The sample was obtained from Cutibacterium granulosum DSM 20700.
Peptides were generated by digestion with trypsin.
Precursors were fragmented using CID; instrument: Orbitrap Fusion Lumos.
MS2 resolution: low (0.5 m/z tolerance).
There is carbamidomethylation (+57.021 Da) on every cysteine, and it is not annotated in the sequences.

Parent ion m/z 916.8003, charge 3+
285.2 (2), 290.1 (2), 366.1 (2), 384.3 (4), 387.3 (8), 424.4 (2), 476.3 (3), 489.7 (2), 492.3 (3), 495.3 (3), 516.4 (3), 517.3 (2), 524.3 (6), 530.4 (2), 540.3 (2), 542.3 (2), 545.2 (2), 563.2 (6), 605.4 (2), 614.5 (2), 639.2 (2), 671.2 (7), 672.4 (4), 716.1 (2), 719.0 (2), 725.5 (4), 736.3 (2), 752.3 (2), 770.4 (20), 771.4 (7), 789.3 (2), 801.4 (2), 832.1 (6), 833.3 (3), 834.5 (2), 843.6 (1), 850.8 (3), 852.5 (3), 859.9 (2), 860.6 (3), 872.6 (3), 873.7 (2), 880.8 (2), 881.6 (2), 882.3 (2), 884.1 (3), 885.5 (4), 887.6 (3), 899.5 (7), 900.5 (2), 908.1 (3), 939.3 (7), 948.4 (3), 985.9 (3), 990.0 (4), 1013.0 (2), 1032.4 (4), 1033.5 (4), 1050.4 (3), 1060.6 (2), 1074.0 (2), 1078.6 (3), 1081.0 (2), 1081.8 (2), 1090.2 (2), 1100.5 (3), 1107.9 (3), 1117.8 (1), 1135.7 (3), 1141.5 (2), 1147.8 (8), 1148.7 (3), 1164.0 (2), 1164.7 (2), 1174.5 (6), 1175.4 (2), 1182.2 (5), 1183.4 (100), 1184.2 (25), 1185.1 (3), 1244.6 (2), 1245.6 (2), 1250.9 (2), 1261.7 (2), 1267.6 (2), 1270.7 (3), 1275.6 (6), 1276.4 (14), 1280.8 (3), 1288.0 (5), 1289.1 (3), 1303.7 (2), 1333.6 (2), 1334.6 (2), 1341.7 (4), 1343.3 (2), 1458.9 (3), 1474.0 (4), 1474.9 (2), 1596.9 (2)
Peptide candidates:
#1 VVGKPIMFASSGEGLKDFDVFHPDR, 0.99
Calculated mass: 2747.3741 Da | Error: +1.8 ppm | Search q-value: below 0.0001 | Protein match: Signal recognition particle protein (ffh, U1F8Y4)
Assigned peaks:
1183.4 y21(2+)
770.4 y6
387.3 y3
1147.8 y9
771.4 y6 M+1
671.2 y5
524.3 y4
885.5 y7
990.0 b19(2+)
672.4 y5 M+1
384.3 b4
725.5 b7
1032.4 y8
1148.7 y9 M+1
872.6 b8
1303.7 b13
873.7 b8 M+1